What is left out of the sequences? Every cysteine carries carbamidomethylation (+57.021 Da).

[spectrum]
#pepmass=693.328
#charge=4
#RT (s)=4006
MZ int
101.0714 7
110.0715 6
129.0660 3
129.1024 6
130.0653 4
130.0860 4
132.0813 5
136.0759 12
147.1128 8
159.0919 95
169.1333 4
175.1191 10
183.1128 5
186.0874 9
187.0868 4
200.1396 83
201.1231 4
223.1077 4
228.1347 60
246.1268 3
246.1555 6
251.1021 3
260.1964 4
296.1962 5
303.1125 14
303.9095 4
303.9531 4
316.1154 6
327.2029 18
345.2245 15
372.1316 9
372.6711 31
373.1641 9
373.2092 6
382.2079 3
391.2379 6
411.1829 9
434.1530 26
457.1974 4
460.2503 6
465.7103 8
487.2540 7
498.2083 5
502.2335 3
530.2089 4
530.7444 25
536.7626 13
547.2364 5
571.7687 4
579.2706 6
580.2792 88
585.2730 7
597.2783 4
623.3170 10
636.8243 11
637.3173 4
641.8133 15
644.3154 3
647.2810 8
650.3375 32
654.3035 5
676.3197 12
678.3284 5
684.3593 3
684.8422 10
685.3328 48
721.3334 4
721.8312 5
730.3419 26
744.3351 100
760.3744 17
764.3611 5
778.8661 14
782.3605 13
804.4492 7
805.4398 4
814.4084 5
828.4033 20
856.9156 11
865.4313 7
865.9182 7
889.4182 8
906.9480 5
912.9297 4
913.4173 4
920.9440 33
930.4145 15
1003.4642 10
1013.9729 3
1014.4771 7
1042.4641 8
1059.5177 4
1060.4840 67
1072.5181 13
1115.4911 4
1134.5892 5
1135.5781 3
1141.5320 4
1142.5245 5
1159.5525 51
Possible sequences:
  CLHSVGQPLTGHGDPVGQWPCNPEK | 0.99
Modified residues: only the fixed ones | Molecular formula: C119H180N36O37S2 | Theoretical neutral mass: 2769.2752 Da | Share of listed intensity explained: 38% | From protein: Phosphoenolpyruvate carboxykinase [GTP], mitochondrial (Pck2, Q8BH04) | Position in protein: 210-234 | Neutral mass: 2769.283 Da
Fragment ions:
744.34 y(6)
159.09 Imm-W
920.94 b(18)(2+)
372.67 y(6)(2+)
730.34 b(14)(2+)
828.40 b(16)(2+)
930.41 y(7)
778.87 b(15)(2+)
782.36 b(7)
676.32 b(19)(3+)
856.92 b(17)(2+)
372.13 int. PCN
411.18 b(3)
647.28 y(5)
465.71 y(7)(2+)
147.11 y(1)
487.25 y(4)
101.07 Imm-Q
1014.48 b(19)(2+) M+1
373.21 y(3)
110.07 Imm-H
129.10 y(1)-H2O
579.27 b(5)-H2O
764.36 b(7)-H2O
1142.52 b(21)(2+)
721.83 b(14)-NH3(2+)
654.30 b(6)
498.21 b(4)
597.28 b(5)
130.09 y(1)-NH3
721.33 b(14)-H2O(2+)
457.20 y(7)-NH3(2+)
1115.49 y(9)
382.21 int. VGQP
1013.97 b(19)(2+)
246.13 a(2)
644.32 b(12)(2+)

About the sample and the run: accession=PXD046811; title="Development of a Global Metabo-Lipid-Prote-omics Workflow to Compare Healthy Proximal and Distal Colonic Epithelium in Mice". Species sampled: Mus musculus. Sample details: genotype: wild type; health: healthy. The digestion used trypsin. Spectra were recorded on Q Exactive HF-X using HCD fragmentation.